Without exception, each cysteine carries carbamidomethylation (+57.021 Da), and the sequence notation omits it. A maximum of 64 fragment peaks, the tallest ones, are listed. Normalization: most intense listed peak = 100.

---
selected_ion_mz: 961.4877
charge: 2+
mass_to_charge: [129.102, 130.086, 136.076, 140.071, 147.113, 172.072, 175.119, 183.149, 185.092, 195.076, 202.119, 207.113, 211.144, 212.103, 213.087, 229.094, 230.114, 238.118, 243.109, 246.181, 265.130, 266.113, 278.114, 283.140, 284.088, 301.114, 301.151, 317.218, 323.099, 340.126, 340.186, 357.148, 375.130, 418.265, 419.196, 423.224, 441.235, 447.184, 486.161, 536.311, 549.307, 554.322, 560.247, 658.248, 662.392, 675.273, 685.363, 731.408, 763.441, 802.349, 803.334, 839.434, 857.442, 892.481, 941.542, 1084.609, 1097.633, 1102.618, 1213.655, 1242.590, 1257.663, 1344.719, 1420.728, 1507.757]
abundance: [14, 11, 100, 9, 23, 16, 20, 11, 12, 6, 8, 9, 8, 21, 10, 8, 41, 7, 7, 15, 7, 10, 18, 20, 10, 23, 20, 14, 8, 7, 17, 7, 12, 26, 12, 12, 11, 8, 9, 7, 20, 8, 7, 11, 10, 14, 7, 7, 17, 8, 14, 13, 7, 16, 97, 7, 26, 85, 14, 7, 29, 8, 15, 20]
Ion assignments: {"y1-H2O": 129.102, "y1-NH3": 130.086, "imm(Y)": 136.076, "y1": 147.113, "int(PI-CO)": 183.149, "a2": 202.119, "int(PI)": 211.144, "b2-H2O": 212.103, "b2-NH3": 213.087, "int(NN)": 229.094, "b2": 230.114, "int(NQ)": 243.109, "y2": 246.181, "int(YN)": 278.114, "b3-H2O": 283.140, "b3": 301.151, "y3": 317.218, "int(PIE)": 340.186, "y4": 418.265, "int(PIET)": 441.235, "b4-NH3": 447.184, "y5": 549.307, "int(PIETL)": 554.322, "b5-H2O": 560.247, "y6": 662.392, "b6-NH3": 675.273, "int(PIETLM)": 685.363, "y7": 763.441, "b7-H2O": 802.349, "b7-NH3": 803.334, "y8": 892.481, "y10-H2O": 1084.609, "y10": 1102.618, "y11-NH3": 1213.655, "y12": 1344.719}
Peptide: QTAYNNQPIETLMTAVK
Posterior probability: 99%
Lower-ranked matches: none
Elemental formula: C83H136N22O28S | Calculated monoisotopic mass: 1920.9615 Da | Mass error: -0.3 ppm | Share of listed intensity explained: 60% | Residues the ladder does not order: Q1-T2, Y4-N5, N6-Q7, P8-I9

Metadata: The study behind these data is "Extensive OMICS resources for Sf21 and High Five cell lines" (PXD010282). Organisms in this study: Spodoptera frugiperda and Trichoplusia ni. The sample: strain: Sf21; material: cells; extract: tryptic peptides, high pH reversed-phase prefractionated; method: MaxQuant Andromeda peak list, HCD FTMS. Peptides were produced with trypsin as the protease. Note that fragments of known charge are reported as if singly charged.